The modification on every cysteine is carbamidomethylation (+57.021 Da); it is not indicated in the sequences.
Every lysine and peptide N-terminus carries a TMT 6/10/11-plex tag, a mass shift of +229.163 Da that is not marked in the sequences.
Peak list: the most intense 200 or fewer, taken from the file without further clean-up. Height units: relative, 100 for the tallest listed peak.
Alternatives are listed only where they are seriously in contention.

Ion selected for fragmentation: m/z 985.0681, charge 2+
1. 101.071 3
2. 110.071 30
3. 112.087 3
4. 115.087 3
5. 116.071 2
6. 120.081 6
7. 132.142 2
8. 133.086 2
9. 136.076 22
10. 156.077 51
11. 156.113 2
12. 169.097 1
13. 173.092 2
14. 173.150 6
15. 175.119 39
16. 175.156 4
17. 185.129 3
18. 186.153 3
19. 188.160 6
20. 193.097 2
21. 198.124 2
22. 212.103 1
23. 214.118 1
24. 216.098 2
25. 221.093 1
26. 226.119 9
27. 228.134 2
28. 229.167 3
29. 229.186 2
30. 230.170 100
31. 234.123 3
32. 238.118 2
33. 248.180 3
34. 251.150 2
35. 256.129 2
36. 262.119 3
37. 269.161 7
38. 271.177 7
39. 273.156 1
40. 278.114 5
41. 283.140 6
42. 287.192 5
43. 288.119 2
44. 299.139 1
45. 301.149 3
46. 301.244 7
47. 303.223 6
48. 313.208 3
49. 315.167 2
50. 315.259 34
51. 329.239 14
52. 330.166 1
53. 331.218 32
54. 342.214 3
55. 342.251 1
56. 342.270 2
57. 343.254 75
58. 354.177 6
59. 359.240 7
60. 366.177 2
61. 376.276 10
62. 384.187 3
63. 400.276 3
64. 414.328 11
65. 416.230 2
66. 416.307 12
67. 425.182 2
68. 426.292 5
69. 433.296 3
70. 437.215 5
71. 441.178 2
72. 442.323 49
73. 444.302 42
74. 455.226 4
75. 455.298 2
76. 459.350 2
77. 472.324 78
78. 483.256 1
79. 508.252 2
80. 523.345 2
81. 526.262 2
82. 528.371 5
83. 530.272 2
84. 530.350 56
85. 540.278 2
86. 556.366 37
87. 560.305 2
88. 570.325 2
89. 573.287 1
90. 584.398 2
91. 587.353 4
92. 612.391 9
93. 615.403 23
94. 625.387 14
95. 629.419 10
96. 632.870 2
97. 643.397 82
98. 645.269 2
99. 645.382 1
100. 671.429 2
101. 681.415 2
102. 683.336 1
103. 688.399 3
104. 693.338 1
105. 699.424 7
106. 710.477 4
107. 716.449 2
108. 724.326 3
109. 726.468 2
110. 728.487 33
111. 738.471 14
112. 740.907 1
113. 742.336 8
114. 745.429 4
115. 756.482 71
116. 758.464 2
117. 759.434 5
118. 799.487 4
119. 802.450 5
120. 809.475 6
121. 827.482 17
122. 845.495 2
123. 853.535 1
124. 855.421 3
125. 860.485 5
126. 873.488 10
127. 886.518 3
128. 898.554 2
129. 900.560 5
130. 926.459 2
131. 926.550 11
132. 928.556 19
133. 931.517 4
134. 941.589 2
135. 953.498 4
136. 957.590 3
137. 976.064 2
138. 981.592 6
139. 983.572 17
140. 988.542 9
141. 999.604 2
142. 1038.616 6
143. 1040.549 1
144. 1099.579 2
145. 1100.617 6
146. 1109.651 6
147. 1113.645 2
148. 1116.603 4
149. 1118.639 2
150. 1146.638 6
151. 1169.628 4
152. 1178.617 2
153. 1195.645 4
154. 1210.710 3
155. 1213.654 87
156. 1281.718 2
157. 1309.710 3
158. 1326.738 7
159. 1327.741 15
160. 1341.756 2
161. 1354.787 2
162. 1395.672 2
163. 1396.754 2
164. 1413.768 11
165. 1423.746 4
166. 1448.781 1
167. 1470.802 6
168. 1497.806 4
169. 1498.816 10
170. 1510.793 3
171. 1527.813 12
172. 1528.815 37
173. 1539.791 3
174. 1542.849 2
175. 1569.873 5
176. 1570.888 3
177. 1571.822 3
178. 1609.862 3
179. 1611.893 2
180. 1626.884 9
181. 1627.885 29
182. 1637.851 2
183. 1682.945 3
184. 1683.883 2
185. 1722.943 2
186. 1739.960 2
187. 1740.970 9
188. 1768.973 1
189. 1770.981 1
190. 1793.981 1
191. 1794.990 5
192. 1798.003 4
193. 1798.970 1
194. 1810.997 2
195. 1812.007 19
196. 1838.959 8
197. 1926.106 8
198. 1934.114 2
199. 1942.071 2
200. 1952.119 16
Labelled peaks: 175.12: y1 +R | 359.24: y3 +AL | 472.32: y4 +L | 587.35: y5 +D | 688.40: y6 +T | 759.43: y7 +A | 860.49: y8 +T | 931.52: y9 +A | 988.54: y10 +G | 1116.60: y11 +Q | 1213.65: y12 +P | 1326.74: y13 +L | 1413.77: y14 +S | 1527.81: y15 +N | 1626.88: y16 +V | 343.25: b1 +L | 442.32: b2 +V | 556.37: b3 +N | 643.40: b4 +S | 756.48: b5 +L | 853.54: b6 +P | 981.59: b7 +Q | 1038.62: b8 +G | 1109.65: b9 +A | 1210.71: b10 +T | 1497.81: b13 +ATD | 271.18: y2-NH3 | 342.21: y3-NH3 | 455.30: y4-NH3 | 570.33: y5-NH3 | 1099.58: y11-NH3 | 1195.65: y12-H2O | 1309.71: y13-NH3 | 1396.75: y14-NH3 | 1510.79: y15-NH3 | 1609.86: y16-NH3 | 625.39: b4-H2O | 738.47: b5-H2O | 315.26: a1 | 414.33: a2 | 528.37: a3 | 615.40: a4 | 728.49: a5 | 976.06: precursor-H2O^2 | 173.09: internal-AT | 185.13: internal-LA | 198.12: internal-PQ-CO | 214.12: internal-VN | 226.12: internal-PQ | 283.14: internal-PQG | 288.12: internal-ATD | 301.15: internal-VNS | 315.17: internal-NSL | 330.17: internal-TDL | 354.18: internal-PQGA | 455.23: internal-PQGAT | 526.26: internal-PQGATA | 101.07: imm. Q | 112.09: imm. R-NH3 | 230.17: cleaved tag
Candidate: LVNSLPQGATATDLALR
Confidence: 99%
Modifications: only the fixed ones; Mass error: +0.5 ppm; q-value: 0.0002; Protein's organism: Staphylococcus aureus; Order not fixed by the main ion series: A15-L16

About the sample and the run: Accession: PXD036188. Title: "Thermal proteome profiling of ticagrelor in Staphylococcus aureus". This sample is of Staphylococcus aureus origin. The sample: tmt mix: ticagrelor doses and temperatures (2D thermal proteome profiling). Peptides were produced with trypsin as the protease. The mass spectrometer used for acquisition was Q Exactive.